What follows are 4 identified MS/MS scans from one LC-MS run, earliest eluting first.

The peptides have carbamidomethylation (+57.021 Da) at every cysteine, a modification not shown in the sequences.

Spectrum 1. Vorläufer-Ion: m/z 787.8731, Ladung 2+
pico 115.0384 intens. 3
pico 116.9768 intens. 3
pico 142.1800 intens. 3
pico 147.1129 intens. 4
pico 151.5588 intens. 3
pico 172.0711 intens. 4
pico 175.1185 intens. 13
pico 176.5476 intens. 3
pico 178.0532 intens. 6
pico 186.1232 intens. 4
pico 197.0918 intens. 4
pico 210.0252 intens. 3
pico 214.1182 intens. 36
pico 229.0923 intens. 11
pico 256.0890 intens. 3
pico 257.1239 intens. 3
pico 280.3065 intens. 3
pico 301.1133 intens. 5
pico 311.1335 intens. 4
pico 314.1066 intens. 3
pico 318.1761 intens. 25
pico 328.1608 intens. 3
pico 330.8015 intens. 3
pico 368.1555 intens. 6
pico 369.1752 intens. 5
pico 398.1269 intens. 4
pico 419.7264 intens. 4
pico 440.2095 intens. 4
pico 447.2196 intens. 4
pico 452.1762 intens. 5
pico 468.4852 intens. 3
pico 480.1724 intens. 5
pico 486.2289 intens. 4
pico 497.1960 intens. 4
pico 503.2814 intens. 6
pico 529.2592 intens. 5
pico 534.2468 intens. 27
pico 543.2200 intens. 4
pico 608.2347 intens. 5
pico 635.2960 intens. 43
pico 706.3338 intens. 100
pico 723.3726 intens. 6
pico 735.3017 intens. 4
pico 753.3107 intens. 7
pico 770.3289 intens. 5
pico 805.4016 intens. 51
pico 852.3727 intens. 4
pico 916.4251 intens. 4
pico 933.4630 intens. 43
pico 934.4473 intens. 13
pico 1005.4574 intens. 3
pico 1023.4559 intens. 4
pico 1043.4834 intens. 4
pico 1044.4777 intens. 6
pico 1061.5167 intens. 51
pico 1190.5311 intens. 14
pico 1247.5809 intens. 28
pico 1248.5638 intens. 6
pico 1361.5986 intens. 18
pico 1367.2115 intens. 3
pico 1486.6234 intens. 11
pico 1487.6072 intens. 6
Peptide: VNNGEQQVATSEE[Methyl]R (probable, 85%)
Fragment annotation:
- 172.0711: NG internal
- 175.1185: y1
- 186.1232: a2
- 197.0918: b2-NH3
- 214.1182: b2
- 229.0923: NN internal
- 257.1239: QQ internal
- 301.1133: NGE internal
- 311.1335: b3-NH3
- 318.1761: y2
- 328.1608: b3
- 368.1555: b4-NH3
- 447.2196: y3
- 497.1960: b5-NH3
- 534.2468: y4
- 635.2960: y5
- 706.3338: y6
- 753.3107: b7-NH3
- 805.4016: y7
- 852.3727: b8-NH3
- 916.4251: y8-NH3
- 933.4630: y8
- 1061.5167: y9
- 1247.5809: y11

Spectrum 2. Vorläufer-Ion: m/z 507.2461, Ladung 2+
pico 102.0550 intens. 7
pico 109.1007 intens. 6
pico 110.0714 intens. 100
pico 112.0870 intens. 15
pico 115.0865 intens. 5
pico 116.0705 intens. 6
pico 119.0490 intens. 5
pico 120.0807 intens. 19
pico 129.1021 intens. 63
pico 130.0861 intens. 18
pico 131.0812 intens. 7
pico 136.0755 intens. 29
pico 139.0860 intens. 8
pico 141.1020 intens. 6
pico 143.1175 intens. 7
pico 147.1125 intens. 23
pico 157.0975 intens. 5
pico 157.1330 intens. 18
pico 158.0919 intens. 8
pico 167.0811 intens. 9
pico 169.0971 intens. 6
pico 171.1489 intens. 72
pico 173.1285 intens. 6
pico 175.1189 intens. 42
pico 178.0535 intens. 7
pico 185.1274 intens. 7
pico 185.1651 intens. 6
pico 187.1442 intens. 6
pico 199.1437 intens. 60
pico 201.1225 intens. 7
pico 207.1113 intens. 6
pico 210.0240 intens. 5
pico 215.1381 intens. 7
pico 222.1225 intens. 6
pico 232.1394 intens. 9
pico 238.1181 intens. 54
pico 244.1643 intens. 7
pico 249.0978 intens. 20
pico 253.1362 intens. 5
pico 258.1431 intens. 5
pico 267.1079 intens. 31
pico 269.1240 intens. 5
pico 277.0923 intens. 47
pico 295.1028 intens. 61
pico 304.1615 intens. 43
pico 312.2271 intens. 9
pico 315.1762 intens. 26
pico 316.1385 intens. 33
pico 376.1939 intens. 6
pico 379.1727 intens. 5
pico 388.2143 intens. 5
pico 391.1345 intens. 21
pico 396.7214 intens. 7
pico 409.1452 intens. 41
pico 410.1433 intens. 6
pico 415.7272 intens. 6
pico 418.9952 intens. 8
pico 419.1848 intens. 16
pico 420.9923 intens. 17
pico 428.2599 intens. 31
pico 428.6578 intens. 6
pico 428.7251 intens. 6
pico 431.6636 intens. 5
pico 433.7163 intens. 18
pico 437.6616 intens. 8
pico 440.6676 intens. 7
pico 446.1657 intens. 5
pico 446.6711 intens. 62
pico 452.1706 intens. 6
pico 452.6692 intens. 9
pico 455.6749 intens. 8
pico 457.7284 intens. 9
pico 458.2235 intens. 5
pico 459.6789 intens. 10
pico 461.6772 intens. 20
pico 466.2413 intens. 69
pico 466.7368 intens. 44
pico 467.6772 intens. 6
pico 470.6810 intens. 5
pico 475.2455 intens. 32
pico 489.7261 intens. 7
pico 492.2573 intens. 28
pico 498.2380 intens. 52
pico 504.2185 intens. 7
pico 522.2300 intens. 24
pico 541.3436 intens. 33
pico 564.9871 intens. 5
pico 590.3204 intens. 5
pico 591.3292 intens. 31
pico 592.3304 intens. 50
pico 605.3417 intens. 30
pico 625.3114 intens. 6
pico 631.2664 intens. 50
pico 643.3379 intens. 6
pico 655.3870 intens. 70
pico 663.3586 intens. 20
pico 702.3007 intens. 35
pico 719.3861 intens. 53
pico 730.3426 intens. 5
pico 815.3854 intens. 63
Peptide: [Formyl]-EHNLIM[Oxidation]GR (probable, 85%)
Fragment annotation:
- 102.0550: E immonium
- 110.0714: H immonium
- 112.0870: R-NH3 immonium
- 158.0919: y1-NH3
- 175.1189: y1
- 232.1394: y2
- 238.1181: y4-NH3²⁺
- 267.1079: a2
- 277.0923: b2-H2O
- 295.1028: b2
- 315.1762: y3-CH4SO
- 379.1727: y3
- 391.1345: b3-H2O
- 409.1452: b3
- 428.2599: y4-CH4SO
- 428.7251: y7²⁺
- 475.2455: parent-CH4SO²⁺
- 492.2573: y4
- 498.2380: parent-H2O²⁺
- 504.2185: b4-H2O
- 522.2300: b4
- 541.3436: y5-CH4SO
- 605.3417: y5
- 655.3870: y6-CH4SO
- 719.3861: y6

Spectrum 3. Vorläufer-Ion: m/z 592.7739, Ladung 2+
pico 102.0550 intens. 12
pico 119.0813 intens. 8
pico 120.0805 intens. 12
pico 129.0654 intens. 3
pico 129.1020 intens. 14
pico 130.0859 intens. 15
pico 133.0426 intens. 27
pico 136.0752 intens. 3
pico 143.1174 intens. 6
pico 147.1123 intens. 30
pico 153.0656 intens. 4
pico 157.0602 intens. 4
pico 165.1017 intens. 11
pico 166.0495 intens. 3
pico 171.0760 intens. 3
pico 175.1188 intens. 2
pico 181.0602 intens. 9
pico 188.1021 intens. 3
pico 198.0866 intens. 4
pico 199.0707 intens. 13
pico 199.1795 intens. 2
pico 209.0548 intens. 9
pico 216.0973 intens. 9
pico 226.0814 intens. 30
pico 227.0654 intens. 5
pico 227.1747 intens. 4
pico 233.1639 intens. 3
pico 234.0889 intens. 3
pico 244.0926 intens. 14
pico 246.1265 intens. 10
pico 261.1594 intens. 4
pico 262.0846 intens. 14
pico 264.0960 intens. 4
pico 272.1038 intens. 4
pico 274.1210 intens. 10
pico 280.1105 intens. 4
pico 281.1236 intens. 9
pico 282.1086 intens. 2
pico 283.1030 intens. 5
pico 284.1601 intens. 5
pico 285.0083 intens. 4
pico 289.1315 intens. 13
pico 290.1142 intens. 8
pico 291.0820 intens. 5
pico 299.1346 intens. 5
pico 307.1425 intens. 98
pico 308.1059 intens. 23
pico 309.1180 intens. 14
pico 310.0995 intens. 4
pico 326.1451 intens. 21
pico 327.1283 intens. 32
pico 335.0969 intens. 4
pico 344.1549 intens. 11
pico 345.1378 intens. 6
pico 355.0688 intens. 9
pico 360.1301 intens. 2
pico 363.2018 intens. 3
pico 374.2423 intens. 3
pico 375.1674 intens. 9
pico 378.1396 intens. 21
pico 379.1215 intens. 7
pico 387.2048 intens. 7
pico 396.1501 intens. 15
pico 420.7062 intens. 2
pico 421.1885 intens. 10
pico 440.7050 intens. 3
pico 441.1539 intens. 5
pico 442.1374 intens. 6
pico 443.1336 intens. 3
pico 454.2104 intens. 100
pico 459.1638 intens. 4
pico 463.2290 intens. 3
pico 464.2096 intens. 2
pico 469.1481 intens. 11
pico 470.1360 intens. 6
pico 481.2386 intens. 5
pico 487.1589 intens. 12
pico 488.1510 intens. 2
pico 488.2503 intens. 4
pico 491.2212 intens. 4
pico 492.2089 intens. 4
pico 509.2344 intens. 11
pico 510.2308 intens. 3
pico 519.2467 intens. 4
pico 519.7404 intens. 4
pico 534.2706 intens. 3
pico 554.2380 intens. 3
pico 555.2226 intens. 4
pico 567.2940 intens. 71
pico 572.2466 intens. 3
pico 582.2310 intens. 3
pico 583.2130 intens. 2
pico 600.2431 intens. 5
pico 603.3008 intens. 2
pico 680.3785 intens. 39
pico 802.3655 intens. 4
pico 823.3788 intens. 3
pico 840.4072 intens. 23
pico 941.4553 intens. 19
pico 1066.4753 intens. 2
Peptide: Q[Deamidated]NTCIIFCK (probable, 85%) or QN[Deamidated]TCIIFCK (outside chance, 10%)
Fragment annotation, assuming the first:
- 102.0550: a1
- 120.0805: F immonium
- 129.1020: y1-H2O
- 130.0859: y1-NH3
- 133.0426: C(cam) immonium
- 147.1123: y1
- 199.1795: II-CO internal
- 216.0973: a2
- 226.0814: b2-H2O
- 227.0654: b2-NH3
- 227.1747: II internal
- 233.1639: IF-CO internal
- 234.0889: TC-CO internal
- 244.0926: b2
- 246.1265: CI-CO internal
- 261.1594: IF internal
- 262.0846: TC internal
- 274.1210: CI internal
- 280.1105: FC-CO internal
- 289.1315: y2-H2O
- 290.1142: y2-NH3
- 307.1425: y2
- 308.1059: FC internal
- 327.1283: b3-H2O
- 345.1378: b3
- 374.2423: IIF internal
- 375.1674: TCI internal
- 387.2048: CII internal
- 420.7062: y6²⁺
- 421.1885: IFC internal
- 454.2104: y3
- 487.1589: b4-H2O
- 488.2503: TCII internal
- 519.2467: y8-H2O²⁺
- 519.7404: y8-NH3²⁺
- 534.2706: CIIF internal
- 567.2940: y4
- 600.2431: b5-H2O
- 680.3785: y5
- 823.3788: y6-NH3
- 840.4072: y6
- 941.4553: y7

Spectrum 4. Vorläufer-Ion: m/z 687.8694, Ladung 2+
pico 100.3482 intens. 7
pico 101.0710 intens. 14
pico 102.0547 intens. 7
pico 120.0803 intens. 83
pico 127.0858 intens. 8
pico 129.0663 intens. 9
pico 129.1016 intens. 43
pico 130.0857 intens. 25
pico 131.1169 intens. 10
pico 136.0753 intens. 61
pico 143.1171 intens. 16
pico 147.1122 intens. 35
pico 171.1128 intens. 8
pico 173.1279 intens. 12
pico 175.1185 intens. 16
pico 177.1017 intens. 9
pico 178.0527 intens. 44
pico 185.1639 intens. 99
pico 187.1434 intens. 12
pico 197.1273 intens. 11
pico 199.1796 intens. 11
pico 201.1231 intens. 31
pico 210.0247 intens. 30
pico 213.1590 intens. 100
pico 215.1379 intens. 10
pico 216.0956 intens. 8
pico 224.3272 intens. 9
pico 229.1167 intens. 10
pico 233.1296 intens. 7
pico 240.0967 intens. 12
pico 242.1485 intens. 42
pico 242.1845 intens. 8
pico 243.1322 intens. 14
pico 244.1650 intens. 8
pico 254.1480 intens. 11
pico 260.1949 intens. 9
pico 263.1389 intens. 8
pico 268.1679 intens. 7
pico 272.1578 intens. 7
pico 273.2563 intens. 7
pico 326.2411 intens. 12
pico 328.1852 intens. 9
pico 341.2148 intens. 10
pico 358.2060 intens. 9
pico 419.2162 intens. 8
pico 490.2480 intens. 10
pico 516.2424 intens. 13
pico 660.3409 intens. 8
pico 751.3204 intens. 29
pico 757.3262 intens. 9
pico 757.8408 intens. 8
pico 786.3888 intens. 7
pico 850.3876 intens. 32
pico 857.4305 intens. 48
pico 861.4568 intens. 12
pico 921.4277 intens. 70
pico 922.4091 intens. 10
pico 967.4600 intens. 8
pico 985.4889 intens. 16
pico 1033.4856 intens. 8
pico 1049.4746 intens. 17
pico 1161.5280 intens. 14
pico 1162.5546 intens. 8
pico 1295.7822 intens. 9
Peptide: VLLQAVNM[Oxidation]AEE[Methyl]K (probable, 85%)
Fragment annotation:
- 101.0710: Q immonium
- 102.0547: E immonium
- 129.1016: y1-H2O
- 130.0857: y1-NH3
- 147.1122: y1
- 185.1639: a2
- 213.1590: b2
- 272.1578: y2-H2O
- 326.2411: b3
- 419.2162: y3
- 490.2480: y4
- 516.2424: y9-H2O²⁺
- 751.3204: y6
- 786.3888: y7-CH4SO
- 850.3876: y7
- 857.4305: y8-CH4SO
- 921.4277: y8
- 985.4889: y9-CH4SO
- 1049.4746: y9
- 1162.5546: y10

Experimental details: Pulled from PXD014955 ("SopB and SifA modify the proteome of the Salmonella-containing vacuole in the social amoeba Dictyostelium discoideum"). Species listed for the study: Dictyostelium discoideum and Salmonella enterica subsp. enterica serovar Typhimurium str. 14028S. Experimental condition: fraction: gel slice 7. Protease for the digest: trypsin. Data were collected with HCD fragmentation on Q Exactive.